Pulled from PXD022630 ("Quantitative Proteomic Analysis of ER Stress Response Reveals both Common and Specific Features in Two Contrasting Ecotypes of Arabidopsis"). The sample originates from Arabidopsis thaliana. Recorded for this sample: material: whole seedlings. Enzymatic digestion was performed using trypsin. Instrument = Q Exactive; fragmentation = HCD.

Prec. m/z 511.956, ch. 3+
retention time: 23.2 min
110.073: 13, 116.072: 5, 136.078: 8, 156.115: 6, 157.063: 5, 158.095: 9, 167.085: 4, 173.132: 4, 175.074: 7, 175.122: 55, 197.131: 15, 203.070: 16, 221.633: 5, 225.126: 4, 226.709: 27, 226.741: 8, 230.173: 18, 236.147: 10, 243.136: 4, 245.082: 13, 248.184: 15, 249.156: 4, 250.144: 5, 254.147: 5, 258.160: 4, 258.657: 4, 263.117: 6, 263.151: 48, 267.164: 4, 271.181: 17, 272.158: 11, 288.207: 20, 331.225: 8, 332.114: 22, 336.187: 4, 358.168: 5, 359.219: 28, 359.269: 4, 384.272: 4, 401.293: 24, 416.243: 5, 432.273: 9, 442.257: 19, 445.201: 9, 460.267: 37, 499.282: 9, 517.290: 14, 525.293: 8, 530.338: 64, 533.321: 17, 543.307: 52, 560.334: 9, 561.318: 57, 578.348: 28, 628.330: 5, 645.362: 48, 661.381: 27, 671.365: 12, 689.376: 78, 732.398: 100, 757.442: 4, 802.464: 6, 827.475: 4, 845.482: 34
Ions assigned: 175.122 y1, 288.207 y2, 401.293 y3, 530.338 y4, 645.362 y5, 732.398 y6, 845.482 y7, 359.219 b1, 460.267 b2, 561.318 b3, 689.376 b4, 802.464 b5, 158.095 y1-NH3, 271.181 y2-NH3, 827.475 y7-H2O, 442.257 b2-H2O, 543.307 b3-H2O, 671.365 b4-H2O, 331.225 a1, 432.273 a2, 533.321 a3, 661.381 a4, 175.074 internal-SD-CO, 203.070 internal-SD, 225.126 internal-EI-H2O, 243.136 internal-EI, 245.082 internal-DE, 332.114 internal-SDE, 358.168 internal-DEI, 445.201 internal-LSDE, 230.173 intact tag
Proposed peptide: (+229.16)-ETTQLSDEILR
Conf.: confident, 99%
Other candidates: none
Intensity explained: 72%
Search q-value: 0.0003
Stretches of unproven order: none